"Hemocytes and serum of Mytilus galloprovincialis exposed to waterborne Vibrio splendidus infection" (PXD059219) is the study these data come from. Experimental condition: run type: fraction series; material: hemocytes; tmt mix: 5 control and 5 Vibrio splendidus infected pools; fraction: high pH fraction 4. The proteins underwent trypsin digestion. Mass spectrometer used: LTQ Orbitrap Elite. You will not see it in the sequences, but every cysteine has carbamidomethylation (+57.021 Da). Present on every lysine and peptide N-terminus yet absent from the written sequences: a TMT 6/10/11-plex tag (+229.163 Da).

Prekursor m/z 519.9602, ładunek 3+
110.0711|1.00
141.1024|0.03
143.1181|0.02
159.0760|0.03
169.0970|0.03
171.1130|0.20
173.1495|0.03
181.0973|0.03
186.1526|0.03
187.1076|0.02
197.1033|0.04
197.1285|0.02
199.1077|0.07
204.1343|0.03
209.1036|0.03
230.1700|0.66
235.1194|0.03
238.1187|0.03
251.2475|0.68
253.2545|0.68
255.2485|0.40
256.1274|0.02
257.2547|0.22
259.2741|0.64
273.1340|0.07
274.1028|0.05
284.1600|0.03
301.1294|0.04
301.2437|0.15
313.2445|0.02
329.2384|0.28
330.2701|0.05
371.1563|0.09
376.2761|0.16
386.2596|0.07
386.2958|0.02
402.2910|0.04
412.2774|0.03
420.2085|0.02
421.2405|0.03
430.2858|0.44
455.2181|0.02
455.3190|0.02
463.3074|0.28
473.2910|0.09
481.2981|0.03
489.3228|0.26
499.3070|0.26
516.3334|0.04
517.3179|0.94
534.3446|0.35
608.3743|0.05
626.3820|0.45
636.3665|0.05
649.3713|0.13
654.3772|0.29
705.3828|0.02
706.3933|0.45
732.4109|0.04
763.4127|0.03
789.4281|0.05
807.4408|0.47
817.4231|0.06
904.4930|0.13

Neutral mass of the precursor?
That works out to 1556.859 Da: (m/z − 1.00728) × 3.

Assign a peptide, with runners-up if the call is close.
VTSHPTGDASK - firm, 99%

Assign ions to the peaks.
110.0711 Imm-H
159.0760 int(TG)
171.1130 int(PT-CO)
181.0973 int(PT-H2O)
199.1077 int(PT)
230.1700 tag ion
235.1194 int(HP)
238.1187 int(PTG-H2O)
256.1274 int(PTG)
274.1028 int(TGD)
301.2437 a1
329.2384 b1
371.1563 int(PTGD)
376.2761 y1
402.2910 a2
412.2774 b2-H2O
430.2858 b2
463.3074 y2
489.3228 a3
499.3070 b3-H2O
516.3334 y3-H2O
517.3179 b3
534.3446 y3
626.3820 a4
636.3665 b4-H2O
649.3713 y4
654.3772 b4
706.3933 y5
789.4281 y6-H2O
807.4408 y6
904.4930 y7

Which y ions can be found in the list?
y1, y2, y3, y4, y5, y6 and y7.

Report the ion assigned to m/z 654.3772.
The peak at m/z 654.3772 comes from b4, that is, the first 4 residues (VTSH), charge 1+.

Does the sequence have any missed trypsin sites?
No missed sites.

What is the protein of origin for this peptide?
Calponin-homology (CH) domain-containing protein (MGAL_10B092334B, A0A8B6CEG0), residues 1765 to 1775.